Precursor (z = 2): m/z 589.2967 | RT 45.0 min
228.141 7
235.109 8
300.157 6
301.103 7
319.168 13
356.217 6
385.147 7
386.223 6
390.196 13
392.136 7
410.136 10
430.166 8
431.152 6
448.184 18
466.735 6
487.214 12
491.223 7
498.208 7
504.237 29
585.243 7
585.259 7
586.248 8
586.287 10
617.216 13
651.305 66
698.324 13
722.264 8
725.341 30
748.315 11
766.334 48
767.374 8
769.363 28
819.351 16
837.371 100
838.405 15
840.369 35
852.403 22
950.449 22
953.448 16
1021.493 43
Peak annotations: 390.196 y4, 487.214 y5-NH3, 504.237 y5, 651.305 y6, 748.315 y7-H2O, 766.334 y7, 819.351 y8-H2O, 837.371 y8, 950.449 y9, 1021.493 y10
Plausible peptides:
  GVALADFNADGK [99%]
Modified residues: none
Matched intensity: 51%
Precursor neutral mass: 1176.579 Da
Order taken from the database: G1-V2, A9-K12

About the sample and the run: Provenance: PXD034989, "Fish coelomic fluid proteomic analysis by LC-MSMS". Digestion was done with trypsin. Mass spectrometer: timsTOF Pro.